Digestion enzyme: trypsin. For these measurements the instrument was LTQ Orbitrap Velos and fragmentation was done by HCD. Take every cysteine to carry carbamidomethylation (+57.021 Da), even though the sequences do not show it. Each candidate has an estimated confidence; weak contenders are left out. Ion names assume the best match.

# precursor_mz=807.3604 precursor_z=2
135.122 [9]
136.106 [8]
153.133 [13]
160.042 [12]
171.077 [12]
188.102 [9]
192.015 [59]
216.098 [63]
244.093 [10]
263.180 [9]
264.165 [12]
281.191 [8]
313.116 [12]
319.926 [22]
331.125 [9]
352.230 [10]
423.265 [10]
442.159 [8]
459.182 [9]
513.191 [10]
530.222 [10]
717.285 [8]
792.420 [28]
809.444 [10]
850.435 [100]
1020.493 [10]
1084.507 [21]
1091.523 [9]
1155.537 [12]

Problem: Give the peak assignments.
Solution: 153.133 [y1]; 281.191 [y2]; 352.230 [y3]; 423.265 [y4]; 850.435 [y8]; 1084.507 [y10]; 1155.537 [y11]; 216.098 [b2]; 331.125 [b3]; 459.182 [b4]; 530.222 [b5]; 135.122 [y1-H2O]; 136.106 [y1-NH3]; 263.180 [y2-H2O]; 264.165 [y2-NH3]; 313.116 [b3-H2O]; 442.159 [b4-NH3]; 513.191 [b5-NH3]; 188.102 [a2]; 244.093 [internal DQ]

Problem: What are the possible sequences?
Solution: NTDQASM[Oxidation]PDNTAAQK[Label:13C(6)]
Match confidence: secure

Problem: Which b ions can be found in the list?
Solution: b2, b3, b4 and b5.

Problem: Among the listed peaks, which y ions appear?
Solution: y1, y2, y3, y4, y8, y10 and y11.